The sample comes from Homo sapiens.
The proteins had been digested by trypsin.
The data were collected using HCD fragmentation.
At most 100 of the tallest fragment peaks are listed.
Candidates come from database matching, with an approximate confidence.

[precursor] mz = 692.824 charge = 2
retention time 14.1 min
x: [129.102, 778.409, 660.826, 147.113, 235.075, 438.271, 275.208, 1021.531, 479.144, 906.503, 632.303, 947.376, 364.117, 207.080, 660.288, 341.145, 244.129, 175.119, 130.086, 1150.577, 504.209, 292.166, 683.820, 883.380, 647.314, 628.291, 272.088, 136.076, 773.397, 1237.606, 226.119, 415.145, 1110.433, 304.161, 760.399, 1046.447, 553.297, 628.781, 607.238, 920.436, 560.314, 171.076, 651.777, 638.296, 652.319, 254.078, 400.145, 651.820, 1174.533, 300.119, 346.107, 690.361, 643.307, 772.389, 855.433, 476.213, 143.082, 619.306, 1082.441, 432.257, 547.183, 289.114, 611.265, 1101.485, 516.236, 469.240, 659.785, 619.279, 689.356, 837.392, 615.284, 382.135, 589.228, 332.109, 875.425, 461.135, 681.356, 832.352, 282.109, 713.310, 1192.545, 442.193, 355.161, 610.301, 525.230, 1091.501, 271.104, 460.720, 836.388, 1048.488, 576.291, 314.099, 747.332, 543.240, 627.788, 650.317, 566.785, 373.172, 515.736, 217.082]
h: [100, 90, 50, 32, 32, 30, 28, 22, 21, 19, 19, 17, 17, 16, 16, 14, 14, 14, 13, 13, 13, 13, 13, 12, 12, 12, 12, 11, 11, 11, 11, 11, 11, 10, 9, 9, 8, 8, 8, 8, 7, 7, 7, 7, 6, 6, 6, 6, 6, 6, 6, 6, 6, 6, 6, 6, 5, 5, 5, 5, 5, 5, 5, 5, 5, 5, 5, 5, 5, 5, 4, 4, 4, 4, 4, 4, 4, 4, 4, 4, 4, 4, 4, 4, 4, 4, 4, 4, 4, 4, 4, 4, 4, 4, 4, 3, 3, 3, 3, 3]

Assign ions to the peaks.
y1-H2O+ 129.102, y1-NH3+ 130.086, imm(Y) 136.076, y1+ 147.113, b2-CH4SO+ 171.076, a2+ 207.080, int SE 217.082, int PQ 226.119, b2+ 235.075, int DK 244.129, y2+ 275.208, int YK 292.166, b3-CH4SO+ 300.119, int SED-H2O 314.099, int SED 332.109, int PQD 341.145, b3-H2O+ 346.107, int EDK-H2O 355.161, b3+ 364.117, int EDK 373.172, b4-CH4SO+ 415.145, y3+ 438.271, b4-H2O+ 461.135, int DKPQ 469.240, b4+ 479.144, int PQDY 504.209, b5-CH4SO+ 543.240, y4+ 553.297, y9-H2O++ 566.785, b5-H2O+ 589.228, b5+ 607.238, y10-H2O++ 610.301, y10++ 619.306, int PQDYK 632.303, prec-CH4SO++ 660.826, y5+ 681.356, prec-H2O++ 683.820, y6-H2O+ 760.399, y6+ 778.409, b7+ 832.352, b8-CH4SO+ 883.380, y7+ 906.503, b8+ 947.376, y8+ 1021.531, b9-CH4SO+ 1046.447, a9+ 1082.441, b9+ 1110.433, y9+ 1150.577, b10-CH4SO+ 1174.533, y10+ 1237.606

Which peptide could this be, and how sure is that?
M(ox)SEDKPQDYKK
Reliability: confident
Alternative assignments: none close

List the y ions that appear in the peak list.
y1, y2, y3, y4, y5, y6, y7, y8, y9 and y10.

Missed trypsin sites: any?
1, after K10.